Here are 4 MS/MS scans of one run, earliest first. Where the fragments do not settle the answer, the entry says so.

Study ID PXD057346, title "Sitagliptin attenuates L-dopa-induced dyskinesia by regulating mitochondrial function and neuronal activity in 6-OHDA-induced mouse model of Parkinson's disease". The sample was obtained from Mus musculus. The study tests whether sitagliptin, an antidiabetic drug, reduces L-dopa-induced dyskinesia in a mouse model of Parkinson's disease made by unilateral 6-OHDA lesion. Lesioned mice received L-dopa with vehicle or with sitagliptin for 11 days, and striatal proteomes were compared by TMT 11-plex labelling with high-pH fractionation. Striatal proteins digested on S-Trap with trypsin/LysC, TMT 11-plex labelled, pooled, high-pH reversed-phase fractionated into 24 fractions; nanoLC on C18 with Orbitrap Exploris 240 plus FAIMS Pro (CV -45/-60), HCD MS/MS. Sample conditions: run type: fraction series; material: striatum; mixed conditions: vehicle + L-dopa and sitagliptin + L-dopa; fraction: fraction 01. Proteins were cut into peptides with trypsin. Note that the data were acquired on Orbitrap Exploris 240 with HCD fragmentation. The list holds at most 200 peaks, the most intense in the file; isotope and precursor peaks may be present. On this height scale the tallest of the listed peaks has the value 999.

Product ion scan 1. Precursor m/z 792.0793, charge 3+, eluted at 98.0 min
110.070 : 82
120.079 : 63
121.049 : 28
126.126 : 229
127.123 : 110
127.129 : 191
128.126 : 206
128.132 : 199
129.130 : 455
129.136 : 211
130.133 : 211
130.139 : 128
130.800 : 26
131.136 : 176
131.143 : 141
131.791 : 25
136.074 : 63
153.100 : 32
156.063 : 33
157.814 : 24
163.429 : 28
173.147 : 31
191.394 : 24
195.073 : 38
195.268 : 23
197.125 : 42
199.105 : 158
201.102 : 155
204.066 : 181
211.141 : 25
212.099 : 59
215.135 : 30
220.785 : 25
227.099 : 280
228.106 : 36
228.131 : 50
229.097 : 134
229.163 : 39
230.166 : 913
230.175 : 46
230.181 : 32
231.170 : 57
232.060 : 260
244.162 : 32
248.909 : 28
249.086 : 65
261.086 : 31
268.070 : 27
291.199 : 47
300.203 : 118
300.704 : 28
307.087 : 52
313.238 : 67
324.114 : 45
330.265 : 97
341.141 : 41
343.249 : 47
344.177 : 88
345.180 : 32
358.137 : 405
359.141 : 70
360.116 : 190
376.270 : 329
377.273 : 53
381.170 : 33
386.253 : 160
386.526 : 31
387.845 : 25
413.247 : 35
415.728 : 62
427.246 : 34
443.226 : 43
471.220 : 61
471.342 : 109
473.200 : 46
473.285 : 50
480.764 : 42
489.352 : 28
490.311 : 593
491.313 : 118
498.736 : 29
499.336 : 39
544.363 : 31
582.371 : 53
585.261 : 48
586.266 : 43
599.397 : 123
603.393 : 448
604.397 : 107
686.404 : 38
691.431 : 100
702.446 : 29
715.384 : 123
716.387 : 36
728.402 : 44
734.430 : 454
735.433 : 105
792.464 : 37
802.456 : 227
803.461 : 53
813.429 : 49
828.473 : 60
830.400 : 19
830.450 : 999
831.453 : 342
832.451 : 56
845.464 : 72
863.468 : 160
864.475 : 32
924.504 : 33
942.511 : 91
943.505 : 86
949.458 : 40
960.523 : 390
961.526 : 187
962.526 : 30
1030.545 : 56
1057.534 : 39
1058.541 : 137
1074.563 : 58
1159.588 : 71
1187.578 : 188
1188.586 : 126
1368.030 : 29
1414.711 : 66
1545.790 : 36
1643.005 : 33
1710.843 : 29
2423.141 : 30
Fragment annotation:
y1 376.270
y2 490.311
y3 603.393
y4 734.430
y5 863.468
y6 960.523
y6²⁺ 480.764
y7 1074.563
b4 830.450
b4²⁺ 415.728
b6 1058.541
b7 1187.578
b9 1414.711
y2-NH3 473.285
y5-H2O 845.464
y6-H2O 942.511
y7-NH3 1057.534
b4-NH3 813.429
a4 802.456
a6 1030.545
a7 1159.588
NPE internal 341.141
PME internal 358.137
PMEI internal 471.220
PMEIN internal 585.261
whole tag 230.166
reporter 126.126
reporter 127.123
reporter 127.129
reporter 128.126
reporter 128.132
reporter 129.130
reporter 129.136
reporter 130.133
reporter 130.139
reporter 131.136
reporter 131.143
whole tag+i 231.170
PME internal+i 359.141
y1+i 377.273
y2+i 491.313
y3+i 604.397
y4+i 735.433
a4+i 803.461
b4+i 831.453
b4+2i 832.451
y5+i 864.475
y6+i 961.526
y6+2i 962.526
b7+i 1188.586
Top candidate: [TMT6plex]-MQLK[Succinyl]PMEINPEMLNK[TMT6plex], probability 90%
PTMs: a TMT 6/10/11-plex tag on the N-terminus, succinylation on K4 and a TMT 6/10/11-plex tag on K15
Order taken from the database: M1-K4, P5-M6

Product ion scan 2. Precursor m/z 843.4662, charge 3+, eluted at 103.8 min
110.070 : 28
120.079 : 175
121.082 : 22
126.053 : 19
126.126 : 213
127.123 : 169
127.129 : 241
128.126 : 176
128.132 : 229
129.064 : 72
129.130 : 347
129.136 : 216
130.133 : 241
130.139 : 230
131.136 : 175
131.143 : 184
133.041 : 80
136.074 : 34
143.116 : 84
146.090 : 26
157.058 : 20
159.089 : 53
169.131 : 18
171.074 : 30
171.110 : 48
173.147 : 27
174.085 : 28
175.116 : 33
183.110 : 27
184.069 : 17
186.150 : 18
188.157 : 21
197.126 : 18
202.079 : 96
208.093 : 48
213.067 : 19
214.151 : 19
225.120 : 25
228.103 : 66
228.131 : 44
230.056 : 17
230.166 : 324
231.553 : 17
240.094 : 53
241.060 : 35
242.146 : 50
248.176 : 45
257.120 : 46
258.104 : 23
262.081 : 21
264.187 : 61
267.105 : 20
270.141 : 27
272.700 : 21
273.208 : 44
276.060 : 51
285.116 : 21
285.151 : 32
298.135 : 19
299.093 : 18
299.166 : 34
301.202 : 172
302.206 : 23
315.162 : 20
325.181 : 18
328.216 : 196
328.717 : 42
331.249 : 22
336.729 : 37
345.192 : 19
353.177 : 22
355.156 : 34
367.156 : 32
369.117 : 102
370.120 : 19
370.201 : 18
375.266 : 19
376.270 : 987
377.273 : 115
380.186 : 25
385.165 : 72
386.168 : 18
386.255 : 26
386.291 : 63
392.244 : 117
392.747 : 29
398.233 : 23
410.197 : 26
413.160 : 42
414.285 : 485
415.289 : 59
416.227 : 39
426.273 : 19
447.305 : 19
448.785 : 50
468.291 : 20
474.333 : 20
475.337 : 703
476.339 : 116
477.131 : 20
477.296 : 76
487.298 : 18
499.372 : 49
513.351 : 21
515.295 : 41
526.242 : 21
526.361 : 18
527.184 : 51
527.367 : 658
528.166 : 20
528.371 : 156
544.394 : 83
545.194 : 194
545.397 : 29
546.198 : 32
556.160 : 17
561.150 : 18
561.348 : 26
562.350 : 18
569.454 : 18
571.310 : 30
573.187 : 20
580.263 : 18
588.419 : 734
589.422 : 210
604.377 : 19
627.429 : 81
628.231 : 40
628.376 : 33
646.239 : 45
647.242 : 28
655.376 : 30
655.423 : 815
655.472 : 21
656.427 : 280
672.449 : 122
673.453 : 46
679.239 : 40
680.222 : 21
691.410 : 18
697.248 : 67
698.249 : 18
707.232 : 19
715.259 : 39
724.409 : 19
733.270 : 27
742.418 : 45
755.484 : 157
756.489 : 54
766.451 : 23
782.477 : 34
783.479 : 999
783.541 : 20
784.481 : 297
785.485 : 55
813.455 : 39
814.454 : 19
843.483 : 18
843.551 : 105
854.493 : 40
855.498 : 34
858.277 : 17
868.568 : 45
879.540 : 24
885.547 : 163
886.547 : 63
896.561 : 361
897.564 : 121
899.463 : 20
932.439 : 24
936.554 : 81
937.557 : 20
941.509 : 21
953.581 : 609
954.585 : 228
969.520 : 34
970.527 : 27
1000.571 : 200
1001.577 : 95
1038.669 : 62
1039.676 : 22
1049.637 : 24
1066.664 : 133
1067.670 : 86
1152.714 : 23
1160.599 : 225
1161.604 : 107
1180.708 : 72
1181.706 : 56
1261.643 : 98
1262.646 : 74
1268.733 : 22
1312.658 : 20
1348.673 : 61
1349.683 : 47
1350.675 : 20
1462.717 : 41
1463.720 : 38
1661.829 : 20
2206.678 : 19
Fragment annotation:
y1 376.270
y2 475.337
y3 588.419
y6 885.547
y7 1000.571
y8 1160.599
y9 1261.643
y10 1348.673
y11 1462.717
b1 301.202
b2 414.285
b3 527.367
b4 655.423
b5 783.479
b6 896.561
b7 953.581
b8 1066.664
b9 1180.708
b5-NH3 766.451
b6-NH3 879.540
b7-NH3 936.554
b8-NH3 1049.637
a1 273.208
a2 386.291
a3 499.372
a4 627.429
a5 755.484
a6 868.568
a8 1038.669
a9 1152.714
LG-CO internal 143.116
LG internal 171.110
NS-CO internal 174.085
S[Dehydrated]I internal 183.110
NS-H2O internal 184.069
NS internal 202.079
LQ-CO internal 214.151
LN internal 228.131
LQ internal 242.146
QQ internal 257.120
TC[Carbamidomethyl] internal 262.081
C[Carbamidomethyl]D internal 276.060
GLN internal 285.151
DS[Dehydrated]I internal 298.135
QLG internal 299.166
LNS internal 315.162
LQQ internal 370.201
LGLN internal 398.233
DDS[Dehydrated]I internal 413.160
imm C(cam) 133.041
whole tag 230.166
reporter 126.126
reporter 127.123
reporter 127.129
reporter 128.126
reporter 128.132
reporter 129.130
reporter 129.136
reporter 130.133
reporter 130.139
reporter 131.136
reporter 131.143
b1+i 302.206
y1+i 377.273
b2+i 415.289
y2+i 476.339
b3+i 528.371
y3+i 589.422
b4+i 656.427
a5+i 756.489
b5+i 784.481
b5+2i 785.485
y6+i 886.547
b6+i 897.564
b7-NH3+i 937.557
b7+i 954.585
y7+i 1001.577
a8+i 1039.676
b8+i 1067.670
y8+i 1161.604
b9+i 1181.706
y9+i 1262.646
y10+i 1349.683
y10+2i 1350.675
y11+i 1463.720
Top candidate: [TMT6plex]-AILQQLGLNSTC[Carbamidomethyl]DDS[Dehydrated]ILVK[TMT6plex], probability 55%; alternatively [TMT6plex]-AILQQLGLNSTC[Carbamidomethyl]DD[Dehydrated]SILVK[TMT6plex], probability 30%
The doubt is over which residue is modified.

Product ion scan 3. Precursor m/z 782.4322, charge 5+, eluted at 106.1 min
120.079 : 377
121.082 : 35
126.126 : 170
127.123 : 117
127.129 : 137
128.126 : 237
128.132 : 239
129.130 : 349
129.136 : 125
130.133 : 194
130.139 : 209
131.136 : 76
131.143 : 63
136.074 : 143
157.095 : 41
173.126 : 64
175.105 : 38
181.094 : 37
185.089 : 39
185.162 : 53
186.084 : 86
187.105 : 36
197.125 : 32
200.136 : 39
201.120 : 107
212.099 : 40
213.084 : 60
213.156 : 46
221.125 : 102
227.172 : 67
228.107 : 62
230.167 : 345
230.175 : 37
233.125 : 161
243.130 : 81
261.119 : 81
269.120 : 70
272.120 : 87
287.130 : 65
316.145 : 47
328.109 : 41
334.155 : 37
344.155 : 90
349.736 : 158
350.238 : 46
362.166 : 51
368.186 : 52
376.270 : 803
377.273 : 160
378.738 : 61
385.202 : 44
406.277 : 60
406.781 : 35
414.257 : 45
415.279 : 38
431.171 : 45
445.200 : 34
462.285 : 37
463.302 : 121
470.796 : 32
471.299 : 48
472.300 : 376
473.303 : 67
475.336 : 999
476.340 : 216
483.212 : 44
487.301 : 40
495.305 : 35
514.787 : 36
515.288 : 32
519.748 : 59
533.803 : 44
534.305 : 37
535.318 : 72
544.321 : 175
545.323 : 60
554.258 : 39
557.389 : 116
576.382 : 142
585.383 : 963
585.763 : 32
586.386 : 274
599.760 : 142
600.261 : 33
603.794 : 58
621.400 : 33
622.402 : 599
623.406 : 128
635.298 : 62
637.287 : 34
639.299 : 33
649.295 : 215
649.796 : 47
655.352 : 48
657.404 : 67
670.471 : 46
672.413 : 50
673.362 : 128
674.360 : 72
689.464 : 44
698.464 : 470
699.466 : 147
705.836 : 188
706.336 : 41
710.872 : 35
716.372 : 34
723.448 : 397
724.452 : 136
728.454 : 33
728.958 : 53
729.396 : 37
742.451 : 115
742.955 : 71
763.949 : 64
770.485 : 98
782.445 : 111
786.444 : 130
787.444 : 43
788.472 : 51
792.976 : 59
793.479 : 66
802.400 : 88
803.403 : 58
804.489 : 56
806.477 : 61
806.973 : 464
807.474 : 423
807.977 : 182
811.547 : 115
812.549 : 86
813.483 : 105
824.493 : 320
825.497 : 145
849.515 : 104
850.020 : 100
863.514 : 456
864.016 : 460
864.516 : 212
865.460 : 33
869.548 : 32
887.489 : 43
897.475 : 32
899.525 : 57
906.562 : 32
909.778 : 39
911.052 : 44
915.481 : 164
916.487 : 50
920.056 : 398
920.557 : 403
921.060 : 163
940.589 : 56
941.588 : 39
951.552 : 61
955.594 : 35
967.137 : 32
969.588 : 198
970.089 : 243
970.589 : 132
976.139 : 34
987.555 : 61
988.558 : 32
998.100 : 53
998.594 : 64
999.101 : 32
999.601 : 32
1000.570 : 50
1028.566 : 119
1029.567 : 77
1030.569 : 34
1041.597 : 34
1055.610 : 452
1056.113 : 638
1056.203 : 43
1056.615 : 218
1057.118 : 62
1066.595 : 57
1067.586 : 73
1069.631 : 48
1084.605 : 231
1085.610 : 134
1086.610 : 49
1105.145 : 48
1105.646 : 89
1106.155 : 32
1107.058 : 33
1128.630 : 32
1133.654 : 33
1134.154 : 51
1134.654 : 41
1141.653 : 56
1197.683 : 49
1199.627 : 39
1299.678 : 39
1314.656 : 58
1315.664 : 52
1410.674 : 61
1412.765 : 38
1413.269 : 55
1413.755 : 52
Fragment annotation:
y1 376.270
y2 475.336
y3 622.402
y4 723.448
y5 824.493
y6 987.555
y7 1084.605
y8 1199.627
y9 1314.656
b2 472.300
b3 585.383
b4 698.464
b4²⁺ 349.736
b5 811.547
b5²⁺ 406.277
b6 940.589
b6²⁺ 470.796
b7 1069.631
b7²⁺ 535.318
b9²⁺ 742.451
b9³⁺ 495.305
b10²⁺ 806.973
b11²⁺ 863.514
b12²⁺ 920.056
b13²⁺ 969.588
b14²⁺ 998.100
b15²⁺ 1055.610
b16²⁺ 1105.145
b17²⁺ 1133.654
b18²⁺ 1197.683
b22²⁺ 1412.765
y5-H2O 806.477
y7-H2O 1066.595
y7-NH3 1067.586
y7-H2O²⁺ 533.803
b6-NH3²⁺ 462.285
b12-H2O²⁺ 911.052
a3 557.389
a4 670.471
VG internal 157.095
TV-CO internal 173.126
DP-CO internal 185.089
LV-CO internal 185.162
GQ internal 186.084
TV internal 201.120
DP internal 213.084
LV internal 213.156
II internal 227.172
PY-CO internal 233.125
LE internal 243.130
PY internal 261.119
GQT-H2O internal 269.120
VGD internal 272.120
GQT internal 287.130
TVD internal 316.145
DDP internal 328.109
PYT-H2O internal 344.155
PYT internal 362.166
LVGD internal 385.202
GK[TMT6plex] internal 415.279
TVDD internal 431.171
K[TMT6plex]E internal 487.301
EGK[TMT6plex] internal 544.321
GK[TMT6plex]EI internal 657.404
EEGK[TMT6plex] internal 673.362
imm F 120.079
imm Y 136.074
whole tag 230.167
reporter 126.126
reporter 127.123
reporter 127.129
reporter 128.126
reporter 128.132
reporter 129.130
reporter 129.136
reporter 130.133
reporter 130.139
reporter 131.136
reporter 131.143
imm F+i 121.082
b4²⁺+i 350.238
y1+i 377.273
b5²⁺+i 406.781
b2+i 473.303
y2+i 476.340
y7-H2O²⁺+i 534.305
EGK[TMT6plex] internal+i 545.323
b3+i 586.386
y3+i 623.406
EEGK[TMT6plex] internal+i 674.360
b4+i 699.466
y4+i 724.452
b9²⁺+i 742.955
b10²⁺+i 807.474
b10²⁺+2i 807.977
b5+i 812.549
y5+i 825.497
b11²⁺+i 864.016
b11²⁺+2i 864.516
b12²⁺+i 920.557
b12²⁺+2i 921.060
b6+i 941.588
b13²⁺+i 970.089
b13²⁺+2i 970.589
y6+i 988.558
b14²⁺+i 998.594
b14²⁺+2i 999.101
b14²⁺+3i 999.601
b15²⁺+i 1056.113
b15²⁺+2i 1056.615
b15²⁺+3i 1057.118
y7+i 1085.610
y7+2i 1086.610
b16²⁺+i 1105.646
b16²⁺+2i 1106.155
b17²⁺+i 1134.154
b17²⁺+2i 1134.654
y9+i 1315.664
b22²⁺+i 1413.269
Top candidate: K[TMT6plex]NIILEEGK[TMT6plex]EILVGDVGQTVDDPYTTFVK[TMT6plex], probability 50%; alternatively [TMT6plex]-KNIILEEGK[TMT6plex]EILVGDVGQTVDDPYTTFVK[TMT6plex], probability 50%
The doubt is over which residue is modified.

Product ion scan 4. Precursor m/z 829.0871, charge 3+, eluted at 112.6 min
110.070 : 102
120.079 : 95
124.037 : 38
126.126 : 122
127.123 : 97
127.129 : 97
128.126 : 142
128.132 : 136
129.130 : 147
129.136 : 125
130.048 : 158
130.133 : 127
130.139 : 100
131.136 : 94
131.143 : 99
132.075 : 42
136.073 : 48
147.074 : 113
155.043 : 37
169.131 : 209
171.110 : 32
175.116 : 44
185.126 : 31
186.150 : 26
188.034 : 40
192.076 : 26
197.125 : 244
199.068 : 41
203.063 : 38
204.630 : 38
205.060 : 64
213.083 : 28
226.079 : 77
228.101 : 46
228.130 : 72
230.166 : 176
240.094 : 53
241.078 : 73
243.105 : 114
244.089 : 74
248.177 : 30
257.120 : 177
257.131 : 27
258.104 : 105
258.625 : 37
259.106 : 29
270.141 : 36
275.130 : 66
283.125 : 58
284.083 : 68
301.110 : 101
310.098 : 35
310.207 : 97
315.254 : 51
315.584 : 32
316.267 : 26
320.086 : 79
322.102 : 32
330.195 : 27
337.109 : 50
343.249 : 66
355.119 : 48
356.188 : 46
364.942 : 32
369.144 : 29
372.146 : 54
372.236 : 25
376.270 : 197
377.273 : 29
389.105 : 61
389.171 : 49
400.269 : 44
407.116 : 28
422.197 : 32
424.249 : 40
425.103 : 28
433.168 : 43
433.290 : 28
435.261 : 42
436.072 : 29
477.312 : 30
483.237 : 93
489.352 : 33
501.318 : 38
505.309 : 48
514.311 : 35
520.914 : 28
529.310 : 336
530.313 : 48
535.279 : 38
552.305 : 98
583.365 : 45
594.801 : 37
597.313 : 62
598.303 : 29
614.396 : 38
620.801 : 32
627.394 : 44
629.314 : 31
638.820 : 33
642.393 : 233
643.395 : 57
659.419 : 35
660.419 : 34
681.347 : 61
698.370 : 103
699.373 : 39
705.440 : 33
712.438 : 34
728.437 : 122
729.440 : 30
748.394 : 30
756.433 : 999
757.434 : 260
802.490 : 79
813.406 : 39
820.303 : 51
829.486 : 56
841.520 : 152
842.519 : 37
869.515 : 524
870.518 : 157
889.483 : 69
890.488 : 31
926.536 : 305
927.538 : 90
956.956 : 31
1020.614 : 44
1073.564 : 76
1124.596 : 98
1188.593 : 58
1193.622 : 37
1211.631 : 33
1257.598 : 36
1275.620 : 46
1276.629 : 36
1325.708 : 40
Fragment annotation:
y1 147.074
y2 275.130
y3 389.171
y6 698.370
b1 343.249
b2 400.269
b3 529.310
b4 642.393
b5 756.433
b6 869.515
b7 926.536
b8 1073.564
b9 1188.593
b10 1275.620
y2-H2O 257.120
y2-NH3 258.104
y3-NH3 372.146
y6-NH3 681.347
b9-CH4SO 1124.596
b10-CH4SO 1211.631
a1 315.254
a3 501.318
a4 614.396
a5 728.437
a6 841.520
GNE internal 301.110
PVL internal 310.207
GM[Oxidation]D internal 320.086
LNQ internal 356.188
GM[Oxidation]DS internal 407.116
PVLN internal 424.249
IGM[Oxidation]D internal 433.168
PVLNQ internal 552.305
whole tag 230.166
reporter 126.126
reporter 127.123
reporter 127.129
reporter 128.126
reporter 128.132
reporter 129.130
reporter 129.136
reporter 130.133
reporter 130.139
reporter 131.136
reporter 131.143
y2-NH3+i 259.106
b3+i 530.313
b4+i 643.395
y6+i 699.373
a5+i 729.440
b5+i 757.434
a6+i 842.519
b6+i 870.518
b7+i 927.538
b10+i 1276.629
Top candidate: [TMT6plex]-LGELNIGM[Oxidation]DSLGNEVPVLNQQ, probability 99%
PTMs: a TMT 6/10/11-plex tag on the N-terminus and oxidation on M8
Peptide ends: one end was not made by the enzyme
Order taken from the database: L11-V15, P16-L18